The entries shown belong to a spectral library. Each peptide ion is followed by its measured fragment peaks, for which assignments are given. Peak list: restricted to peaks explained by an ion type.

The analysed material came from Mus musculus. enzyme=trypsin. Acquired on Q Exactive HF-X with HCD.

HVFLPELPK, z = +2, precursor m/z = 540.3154
84.04,116 "imm. E-H2O" / 84.08,210 "imm. K-NH3" / 86.10,999 "imm. L/I" / 110.07,622 "imm. H"
120.08,708 "imm. F" / 129.10,351 "y1-H2O" / 147.11,174 "y1" / 209.14,503 "a2"
226.15,94 "y2-H2O" / 227.10,99 "int(PE)" / 237.13,333 "b2" / 244.17,439 "y2"
340.19,104 "int(LPE)" / 357.25,62 "y3" / 366.19,66 "b3-H2O" / 384.20,77 "b3"
487.25,47 "int(FLPE)" / 497.29,96 "b4" / 583.35,121 "y5" / 723.38,83 "b6"
843.50,113 "y7"
Assignment confidence: confident, 99%